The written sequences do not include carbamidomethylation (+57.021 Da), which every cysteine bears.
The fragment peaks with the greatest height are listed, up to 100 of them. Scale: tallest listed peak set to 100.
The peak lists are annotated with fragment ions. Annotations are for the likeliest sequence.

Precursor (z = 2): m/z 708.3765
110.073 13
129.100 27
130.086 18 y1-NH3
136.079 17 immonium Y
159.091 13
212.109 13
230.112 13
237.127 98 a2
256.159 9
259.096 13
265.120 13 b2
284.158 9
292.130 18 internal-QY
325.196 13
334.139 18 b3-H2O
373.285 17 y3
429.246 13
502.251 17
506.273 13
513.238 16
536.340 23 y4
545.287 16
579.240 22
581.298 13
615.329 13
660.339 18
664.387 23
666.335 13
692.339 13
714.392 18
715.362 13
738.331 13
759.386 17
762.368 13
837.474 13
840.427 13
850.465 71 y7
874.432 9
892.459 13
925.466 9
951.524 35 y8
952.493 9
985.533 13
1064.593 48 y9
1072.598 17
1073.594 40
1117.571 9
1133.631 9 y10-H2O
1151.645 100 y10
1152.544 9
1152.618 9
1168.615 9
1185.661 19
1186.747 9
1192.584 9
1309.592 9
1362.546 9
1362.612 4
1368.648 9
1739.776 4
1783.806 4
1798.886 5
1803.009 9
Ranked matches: {"TYSLTGEQYILK": "99%"}
Mods: none
Elemental formula: C65H102N14O21
Monoisotopic mass: 1414.7344 Da
Share of listed intensity explained: 43%
Cleavages seen: 6 of 11
Observed mass: 1414.738 Da
Order taken from the database: T1-Y2, G6-Q8, I10-K12

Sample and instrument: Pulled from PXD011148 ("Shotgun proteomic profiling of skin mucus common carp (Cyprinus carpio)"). Source organism: Cyprinus carpio. Sample conditions: material: skin mucus; treatment: Ichthyophthirius multifiliis exposure by cohabitation; time: 9 days post-exposure; group: exposed 9 days. Cleaved with trypsin. Acquired on TripleTOF 5600.